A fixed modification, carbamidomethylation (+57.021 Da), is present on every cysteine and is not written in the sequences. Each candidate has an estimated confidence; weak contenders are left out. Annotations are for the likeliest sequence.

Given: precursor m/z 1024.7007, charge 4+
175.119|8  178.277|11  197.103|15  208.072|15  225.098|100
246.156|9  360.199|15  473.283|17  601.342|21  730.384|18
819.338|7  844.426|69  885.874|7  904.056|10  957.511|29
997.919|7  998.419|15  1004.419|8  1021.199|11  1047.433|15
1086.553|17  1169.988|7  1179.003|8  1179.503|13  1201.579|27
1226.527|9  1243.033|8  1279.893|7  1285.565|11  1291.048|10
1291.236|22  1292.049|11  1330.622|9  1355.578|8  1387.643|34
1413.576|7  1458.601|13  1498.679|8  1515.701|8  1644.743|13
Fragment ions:
y1	175.119
a2	197.103
b2	225.098
y2	246.156
y3	360.199
y4	473.283
y5	601.342
y6	730.384
b14(2+)	819.338
y7	844.426
y8	957.511
b17(2+)	997.919
b17(2+) 13C	998.419
y9	1086.553
b21(2+)	1169.988
y10	1201.579
b22(2+)	1226.527
b23(2+)	1291.048
y34(3+)	1291.236
y11	1330.622
y12	1387.643
y13-NH3	1498.679
y13	1515.701
y14	1644.743
Top hit: SHPENDEDREGEELKNN(+0.98)GESAIEQGEDEINEQLNAR (confidence 80%) or SHPENDEDREGEELKN(+0.98)NGESAIEQGEDEINEQLNAR (confidence 10%)
Observed mass: 4094.774 Da

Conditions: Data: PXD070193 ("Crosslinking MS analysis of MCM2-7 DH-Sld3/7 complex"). Taxon: Saccharomyces cerevisiae. BS3-crosslinked complex, glycerol gradient purified, acetone precipitated, reduced, alkylated, LysC/trypsin digested, C18 StageTip desalted, Superdex 30 SEC fractionated; nanoLC-MS/MS on Orbitrap Fusion Lumos. The sample: run type: fraction series; material: purified MCM2-7 double hexamer-Sld3/Sld7 protein complex; treatment: BS3 crosslinking; dose: 5 mM BS3; extract: tryptic peptides, size exclusion enriched crosslinked peptides; fraction: SEC fraction 6. The peptides result from digestion with trypsin. Instrument = Orbitrap Fusion Lumos.